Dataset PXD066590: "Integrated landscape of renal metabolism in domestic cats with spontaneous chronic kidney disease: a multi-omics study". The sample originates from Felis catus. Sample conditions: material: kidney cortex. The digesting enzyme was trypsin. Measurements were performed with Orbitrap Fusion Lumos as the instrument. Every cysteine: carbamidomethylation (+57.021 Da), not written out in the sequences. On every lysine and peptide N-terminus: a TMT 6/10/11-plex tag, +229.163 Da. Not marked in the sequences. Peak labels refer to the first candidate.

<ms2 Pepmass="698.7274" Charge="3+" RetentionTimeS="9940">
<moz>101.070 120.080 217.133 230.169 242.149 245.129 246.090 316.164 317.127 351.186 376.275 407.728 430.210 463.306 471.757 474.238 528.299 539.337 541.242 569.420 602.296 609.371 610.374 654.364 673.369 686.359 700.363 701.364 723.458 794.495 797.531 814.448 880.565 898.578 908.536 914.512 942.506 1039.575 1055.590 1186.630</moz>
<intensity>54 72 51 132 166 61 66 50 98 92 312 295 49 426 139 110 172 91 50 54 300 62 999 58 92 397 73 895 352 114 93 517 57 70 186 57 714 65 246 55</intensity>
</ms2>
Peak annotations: y1 at 376.275, y2 at 463.306, y3 at 610.374, y4 at 723.458, y5 at 794.495, y6 at 908.536, y7 at 1039.575, b2 at 474.238, b3 at 602.296, b4 at 701.364, b5 at 814.448, b6 at 942.506, b7 at 1055.590, b8 at 1186.630, a4 at 673.369, a6 at 914.512, int(IQ) at 242.149, int(LM) at 245.129, int(MN) at 246.090, int(MNA) at 317.127, int(LMNA) at 430.210, Imm-Q at 101.070, Imm-F at 120.080, tag ion at 230.169
Likeliest peptide: EDQVIQLMNAIFSK
Certainty: 99%
Close rivals: none
Mods: only the fixed ones | Molecular formula: C88[13C]8H158N20[15N]2O27S | Theoretical neutral mass: 2093.1597 Da | Mass error: +0.3 ppm | Explained intensity: 77% | Bond coverage: 12 of 13 | Species: Felis catus | Precursor neutral mass: 2093.160 Da